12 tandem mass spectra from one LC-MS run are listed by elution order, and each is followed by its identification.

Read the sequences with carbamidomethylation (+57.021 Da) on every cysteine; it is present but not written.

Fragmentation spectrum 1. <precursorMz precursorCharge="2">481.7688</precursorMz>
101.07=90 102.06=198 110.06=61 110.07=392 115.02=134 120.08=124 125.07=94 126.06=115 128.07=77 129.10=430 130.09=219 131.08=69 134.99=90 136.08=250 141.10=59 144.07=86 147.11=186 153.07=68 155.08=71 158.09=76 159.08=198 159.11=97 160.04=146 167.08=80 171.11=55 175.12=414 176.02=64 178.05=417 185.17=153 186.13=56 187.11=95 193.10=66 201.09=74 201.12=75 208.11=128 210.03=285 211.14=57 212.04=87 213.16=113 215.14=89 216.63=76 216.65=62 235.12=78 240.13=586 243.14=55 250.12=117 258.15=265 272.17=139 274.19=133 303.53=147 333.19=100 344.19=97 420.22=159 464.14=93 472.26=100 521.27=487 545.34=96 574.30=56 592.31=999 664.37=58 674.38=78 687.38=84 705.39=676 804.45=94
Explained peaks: y1 = 175.12; y3 = 333.19; y4 = 420.22; y5 = 521.27; y6 = 592.31; y7 = 705.39; y8 = 804.45; b2 = 159.08; b3 = 258.15; y1-NH3 = 158.09; y6-H2O = 574.30; y7-H2O = 687.38; y7-H2O 2+ = 344.19; b3-H2O = 240.13; a2 = 131.08; internal SV-CO = 159.11; internal VL-CO = 185.17; internal SV = 187.11; internal VL = 213.16
ID: ASVLATSASR (prob. 0.99)

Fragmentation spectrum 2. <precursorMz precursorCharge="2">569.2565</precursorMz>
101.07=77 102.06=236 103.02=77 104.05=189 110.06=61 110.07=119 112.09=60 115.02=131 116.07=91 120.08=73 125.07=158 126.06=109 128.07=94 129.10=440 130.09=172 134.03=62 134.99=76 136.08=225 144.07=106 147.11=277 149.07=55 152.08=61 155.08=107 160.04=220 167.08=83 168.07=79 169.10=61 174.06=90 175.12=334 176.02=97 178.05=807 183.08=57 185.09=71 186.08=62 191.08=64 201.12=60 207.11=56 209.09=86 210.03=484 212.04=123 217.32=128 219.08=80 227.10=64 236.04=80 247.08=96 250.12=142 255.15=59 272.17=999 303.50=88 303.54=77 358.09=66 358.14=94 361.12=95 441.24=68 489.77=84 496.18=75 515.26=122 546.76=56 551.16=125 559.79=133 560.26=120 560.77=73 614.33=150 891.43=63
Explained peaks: y1 = 175.12; y2 = 272.17; y4 = 515.26; y5 = 614.33; y7 = 891.43; b2 = 247.08; b3 = 361.12; y2-NH3 = 255.15; a2 = 219.08; imm(Q) = 101.07; imm(M) = 104.05; imm(R-NH3) = 112.09; imm(Y) = 136.08
ID: MDNYVQDPR (prob. 0.99)

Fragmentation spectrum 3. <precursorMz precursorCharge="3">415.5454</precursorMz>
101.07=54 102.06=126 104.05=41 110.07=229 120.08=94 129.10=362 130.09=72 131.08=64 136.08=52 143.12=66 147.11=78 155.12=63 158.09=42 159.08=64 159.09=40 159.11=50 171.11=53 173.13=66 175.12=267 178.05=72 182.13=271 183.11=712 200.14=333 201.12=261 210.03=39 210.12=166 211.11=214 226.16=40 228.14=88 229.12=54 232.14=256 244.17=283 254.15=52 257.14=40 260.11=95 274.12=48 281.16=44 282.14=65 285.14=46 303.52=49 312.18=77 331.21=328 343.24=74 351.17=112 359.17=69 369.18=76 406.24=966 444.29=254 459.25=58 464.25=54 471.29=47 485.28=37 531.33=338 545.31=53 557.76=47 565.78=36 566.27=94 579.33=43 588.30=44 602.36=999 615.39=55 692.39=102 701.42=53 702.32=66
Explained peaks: y1 = 175.12; y2 = 312.18; y3 = 459.25; y4 = 588.30; y5 = 702.32; y8 2+ = 566.27; y1-NH3 = 158.09; y8-NH3 2+ = 557.76; imm(E) = 102.06; imm(H) = 110.07; imm(F) = 120.08; imm(W) = 159.09
ID: IKDWNEFHR (prob. 0.90)

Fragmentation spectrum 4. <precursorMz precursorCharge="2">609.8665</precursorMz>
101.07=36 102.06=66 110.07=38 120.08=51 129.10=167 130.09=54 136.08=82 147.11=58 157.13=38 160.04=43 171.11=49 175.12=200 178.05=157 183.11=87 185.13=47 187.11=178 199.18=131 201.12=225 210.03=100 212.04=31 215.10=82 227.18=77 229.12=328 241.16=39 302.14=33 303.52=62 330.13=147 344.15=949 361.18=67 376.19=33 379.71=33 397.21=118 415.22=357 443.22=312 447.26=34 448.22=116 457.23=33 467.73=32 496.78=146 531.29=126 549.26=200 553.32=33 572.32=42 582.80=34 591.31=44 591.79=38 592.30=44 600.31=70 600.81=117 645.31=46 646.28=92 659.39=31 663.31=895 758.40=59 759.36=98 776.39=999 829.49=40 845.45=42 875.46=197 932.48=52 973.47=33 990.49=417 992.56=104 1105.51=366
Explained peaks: y1 = 175.12; y5 = 531.29; y6 = 659.39; y8 = 829.49; y9 = 992.56; y9 2+ = 496.78; y10 2+ = 553.32; b2 = 227.18; b4 = 447.26; a2 = 199.18; imm(Y) = 136.08
ID: IIYGLKPGTTR (prob. 0.90)

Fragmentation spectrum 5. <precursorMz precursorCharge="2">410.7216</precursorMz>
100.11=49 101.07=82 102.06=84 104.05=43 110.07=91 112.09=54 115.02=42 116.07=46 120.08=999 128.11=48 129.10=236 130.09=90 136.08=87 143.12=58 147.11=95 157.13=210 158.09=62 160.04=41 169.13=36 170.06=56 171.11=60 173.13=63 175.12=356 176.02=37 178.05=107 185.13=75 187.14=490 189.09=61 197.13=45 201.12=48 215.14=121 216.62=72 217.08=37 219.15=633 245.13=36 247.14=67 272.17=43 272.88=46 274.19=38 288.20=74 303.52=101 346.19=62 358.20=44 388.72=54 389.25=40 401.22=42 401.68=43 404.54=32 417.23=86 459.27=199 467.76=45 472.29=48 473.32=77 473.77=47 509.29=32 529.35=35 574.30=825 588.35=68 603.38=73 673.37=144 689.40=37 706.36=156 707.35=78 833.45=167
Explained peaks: y1 = 175.12; y3 = 346.19; y4 = 459.27; y5 = 574.30; y6 = 673.37; b2 = 247.14; y1-NH3 = 158.09; a2 = 219.15; imm(R-NH3) = 112.09; imm(F) = 120.08
ID: FVDLNGR (prob. 0.95)

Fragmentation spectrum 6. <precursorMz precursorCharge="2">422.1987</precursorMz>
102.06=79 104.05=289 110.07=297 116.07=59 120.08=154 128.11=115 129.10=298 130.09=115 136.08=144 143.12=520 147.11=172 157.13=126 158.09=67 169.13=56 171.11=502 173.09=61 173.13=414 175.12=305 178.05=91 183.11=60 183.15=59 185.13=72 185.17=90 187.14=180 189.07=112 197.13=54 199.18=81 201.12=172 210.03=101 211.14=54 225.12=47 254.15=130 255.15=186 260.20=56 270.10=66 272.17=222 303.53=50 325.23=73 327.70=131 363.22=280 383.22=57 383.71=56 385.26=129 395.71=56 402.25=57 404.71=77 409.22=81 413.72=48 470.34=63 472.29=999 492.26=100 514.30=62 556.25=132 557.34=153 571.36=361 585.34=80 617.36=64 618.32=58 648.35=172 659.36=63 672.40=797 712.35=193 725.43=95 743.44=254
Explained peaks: y1 = 175.12; y3 = 409.22; y4 = 556.25; y6 = 712.35; b2 = 189.07; y1-NH3 = 158.09; y4-CH4SO = 492.26; y6-CH4SO = 648.35; imm(M) = 104.05; imm(F) = 120.08
ID: MGVM(+15.99)FSR (prob. 0.90)

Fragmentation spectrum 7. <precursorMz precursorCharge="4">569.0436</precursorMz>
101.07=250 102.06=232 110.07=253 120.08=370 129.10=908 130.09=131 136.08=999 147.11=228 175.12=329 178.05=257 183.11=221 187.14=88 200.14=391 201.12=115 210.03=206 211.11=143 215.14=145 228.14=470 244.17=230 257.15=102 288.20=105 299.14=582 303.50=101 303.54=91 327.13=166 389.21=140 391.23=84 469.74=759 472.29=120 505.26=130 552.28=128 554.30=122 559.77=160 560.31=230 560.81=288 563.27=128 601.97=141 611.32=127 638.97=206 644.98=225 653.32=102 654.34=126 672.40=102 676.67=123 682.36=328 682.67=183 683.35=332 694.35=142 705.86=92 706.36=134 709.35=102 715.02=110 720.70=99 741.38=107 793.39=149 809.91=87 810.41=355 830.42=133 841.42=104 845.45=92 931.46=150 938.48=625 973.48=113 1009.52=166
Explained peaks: y1 = 175.12; y2 = 288.20; y5 = 683.35; y6 = 830.42; y7 = 931.46; y9 2+ = 563.27; y12 2+ = 705.86; y13 2+ = 741.38; y14 2+ = 809.91; y16 3+ = 601.97; y17 3+ = 644.98; y18 3+ = 682.67; y19 3+ = 720.70; b2 = 228.14; b2-NH3 = 211.11; a2 = 200.14; imm(E) = 102.06; imm(H) = 110.07; imm(F) = 120.08; y12 2+ M+1 = 706.36
ID: LNIEANHATLAGHTFEHELR (prob. 0.99)

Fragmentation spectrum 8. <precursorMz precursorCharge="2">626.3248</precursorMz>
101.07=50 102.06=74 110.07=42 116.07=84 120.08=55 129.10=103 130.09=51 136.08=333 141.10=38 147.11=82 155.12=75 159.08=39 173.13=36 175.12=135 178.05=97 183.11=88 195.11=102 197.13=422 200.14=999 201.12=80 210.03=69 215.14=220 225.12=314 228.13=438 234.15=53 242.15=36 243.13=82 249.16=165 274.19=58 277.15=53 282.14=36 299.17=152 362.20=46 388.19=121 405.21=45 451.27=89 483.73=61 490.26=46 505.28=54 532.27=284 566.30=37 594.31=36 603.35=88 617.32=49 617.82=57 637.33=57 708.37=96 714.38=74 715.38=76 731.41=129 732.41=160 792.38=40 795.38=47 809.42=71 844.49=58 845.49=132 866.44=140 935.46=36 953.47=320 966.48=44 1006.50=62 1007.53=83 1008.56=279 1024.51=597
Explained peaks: y1 = 175.12; y3 = 451.27; y4 = 566.30; y5 = 637.33; y6 = 708.37; y7 = 809.42; y7 2+ = 405.21; y8 = 866.44; y9 = 953.47; y10 = 1024.51; b2 = 228.13; b3 = 299.17; y9-H2O = 935.46; y10-H2O = 1006.50; b3-NH3 = 282.14; a2 = 200.14; parent-H2O 2+ = 617.32; internal AS = 159.08; internal YI-CO = 249.16; internal YI = 277.15; imm(Y) = 136.08; parent-H2O 2+ M+1 = 617.82
ID: NIASGTAADYIR (prob. 0.99)

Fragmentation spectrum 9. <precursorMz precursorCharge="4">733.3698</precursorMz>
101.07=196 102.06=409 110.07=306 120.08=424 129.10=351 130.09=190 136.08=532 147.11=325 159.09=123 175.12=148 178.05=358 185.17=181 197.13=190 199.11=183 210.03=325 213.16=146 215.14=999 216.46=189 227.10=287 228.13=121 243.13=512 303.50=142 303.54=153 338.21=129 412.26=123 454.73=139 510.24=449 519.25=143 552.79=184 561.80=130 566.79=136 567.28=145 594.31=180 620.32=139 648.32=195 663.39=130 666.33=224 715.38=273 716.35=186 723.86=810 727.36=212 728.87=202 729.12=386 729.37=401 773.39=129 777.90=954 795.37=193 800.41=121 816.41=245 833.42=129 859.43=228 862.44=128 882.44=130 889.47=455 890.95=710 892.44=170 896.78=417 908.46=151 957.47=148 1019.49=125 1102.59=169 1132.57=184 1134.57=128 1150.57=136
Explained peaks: y1 = 147.11; y9 = 889.47; y11 = 1102.59; y12 2+ = 620.32; y14 2+ = 729.37; y15 2+ = 777.90; y17 2+ = 890.95; y17 3+ = 594.31; y25 3+ = 896.78; b2 = 243.13; b9 2+ = 519.25; b10 = 1150.57; b17 3+ = 648.32; y1-H2O = 129.10; y1-NH3 = 130.09; y16-H2O 2+ = 833.42; y17-NH3 2+ = 882.44; b3-H2O = 338.21; b9-H2O = 1019.49; b9-H2O 2+ = 510.24; b10-H2O = 1132.57; b10-H2O 2+ = 566.79; b10-NH3 2+ = 567.28; a1 = 102.06; a2 = 215.14; parent-H2O 4+ = 728.87; parent-NH3 4+ = 729.12; internal PE-CO = 199.11; internal PE = 227.10; internal GAV = 228.13; imm(H) = 110.07; imm(F) = 120.08
ID: EILEGKHDDLPEPAFHNVGSIEGAVEK (prob. 0.90)

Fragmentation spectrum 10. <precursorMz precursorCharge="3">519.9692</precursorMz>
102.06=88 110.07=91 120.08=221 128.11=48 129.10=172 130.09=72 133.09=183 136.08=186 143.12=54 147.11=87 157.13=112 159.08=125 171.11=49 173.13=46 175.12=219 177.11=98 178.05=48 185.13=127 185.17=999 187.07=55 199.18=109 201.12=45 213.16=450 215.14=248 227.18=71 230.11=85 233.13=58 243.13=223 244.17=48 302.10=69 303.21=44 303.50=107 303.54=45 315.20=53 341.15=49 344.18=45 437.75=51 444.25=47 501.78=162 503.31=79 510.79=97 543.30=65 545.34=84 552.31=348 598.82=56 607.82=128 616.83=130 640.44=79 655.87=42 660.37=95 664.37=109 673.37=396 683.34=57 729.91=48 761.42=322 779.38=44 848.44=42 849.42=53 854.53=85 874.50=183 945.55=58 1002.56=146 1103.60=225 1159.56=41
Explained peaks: y1 = 175.12; y2 = 303.21; y4 = 545.34; y5 = 660.37; y6 = 761.42; y7 = 874.50; y7 2+ = 437.75; y8 = 945.55; y9 = 1002.56; y9 2+ = 501.78; y10 = 1103.60; y10 2+ = 552.31; y11 2+ = 616.83; y12 2+ = 673.37; y13 2+ = 729.91; b2 = 213.16; y10-H2O 2+ = 543.30; y11-H2O 2+ = 607.82; y12-H2O 2+ = 664.37; a2 = 185.17; internal AL-CO = 157.13; internal TG = 159.08; internal AL = 185.13; internal IL-CO = 199.18; internal LT = 215.14; internal IL = 227.18; internal TGA = 230.11; internal LE = 243.13; internal LET = 344.18; imm(E) = 102.06
ID: VILETGALTDELKR (prob. 0.99)
Probable co-eluting peptide: DADVLLVAPK, 2+, precursor 520.81. Ions: y1 = 147.11; b2 = 187.07; y2 = 244.17; b3 = 302.10; y3 = 315.20; y6 = 640.44; y8 = 854.53

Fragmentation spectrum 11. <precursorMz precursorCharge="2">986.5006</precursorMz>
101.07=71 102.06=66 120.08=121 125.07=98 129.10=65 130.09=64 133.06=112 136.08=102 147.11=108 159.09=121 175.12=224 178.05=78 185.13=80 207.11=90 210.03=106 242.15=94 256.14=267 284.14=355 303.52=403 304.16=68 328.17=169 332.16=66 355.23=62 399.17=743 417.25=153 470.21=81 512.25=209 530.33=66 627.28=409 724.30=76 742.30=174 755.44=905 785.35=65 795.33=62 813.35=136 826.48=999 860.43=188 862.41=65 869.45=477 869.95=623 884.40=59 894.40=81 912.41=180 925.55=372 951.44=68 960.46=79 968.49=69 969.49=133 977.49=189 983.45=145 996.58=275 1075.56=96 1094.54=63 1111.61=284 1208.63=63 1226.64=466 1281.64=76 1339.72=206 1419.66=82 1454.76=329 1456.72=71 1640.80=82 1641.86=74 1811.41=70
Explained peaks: y1 = 175.12; y2 = 304.16; y3 = 417.25; y4 = 530.33; y6 = 755.44; y7 = 826.48; y8 = 925.55; y9 = 996.58; y10 = 1111.61; y11 = 1226.64; y12 = 1339.72; y13 = 1454.76; y15 2+ = 869.45; b3 = 332.16; y11-H2O = 1208.63; y15-H2O 2+ = 860.43; a2 = 207.11; parent-H2O 2+ = 977.49; internal QI = 242.15; internal PW-CO = 256.14; internal PW = 284.14; internal PWD = 399.17; internal APWD = 470.21; internal PWDL = 512.25; internal PWDLD = 627.28; internal PWDLDD = 742.30; imm(Q) = 101.07; imm(E) = 102.06; imm(Y) = 136.08; imm(W) = 159.09; y15 2+ M+1 = 869.95
ID: YAPWDLDDAVAPQILER (prob. 0.99)

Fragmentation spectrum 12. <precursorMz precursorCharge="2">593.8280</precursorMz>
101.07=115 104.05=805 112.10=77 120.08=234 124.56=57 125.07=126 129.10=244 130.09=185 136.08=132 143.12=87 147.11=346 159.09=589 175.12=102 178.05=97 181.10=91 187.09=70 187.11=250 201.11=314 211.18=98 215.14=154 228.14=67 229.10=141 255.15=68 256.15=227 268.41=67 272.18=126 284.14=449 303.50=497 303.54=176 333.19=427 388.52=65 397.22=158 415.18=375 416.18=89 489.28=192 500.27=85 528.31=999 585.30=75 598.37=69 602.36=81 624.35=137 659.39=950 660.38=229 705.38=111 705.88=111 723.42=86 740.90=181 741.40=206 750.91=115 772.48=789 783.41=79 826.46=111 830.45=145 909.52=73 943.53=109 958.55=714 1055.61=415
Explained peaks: y1 = 147.11; y2 = 333.19; y4 = 489.28; y5 = 602.36; y6 = 659.39; y7 = 772.48; y8 = 958.55; y9 = 1055.61; y9 2+ = 528.31; b2 = 229.10; b3 = 415.18; y1-H2O = 129.10; y1-NH3 = 130.09; a2 = 201.11; internal GLG = 228.14; internal PW-CO = 256.15; internal PW = 284.14; internal PWL = 397.22; internal PWLGLG = 624.35; imm(M) = 104.05; imm(W) = 159.09
ID: MPWLGLGVWK (prob. 0.99)

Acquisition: Derived from Cohnella sp. The sample: strain: 56 VKM B-36720; genome: JAZDQE000000000; material: culture supernatant (secretome); extract: in-gel tryptic digest. Cleaved with trypsin. The fragmentation method was HCD, and the measurements were made on Q Exactive HF.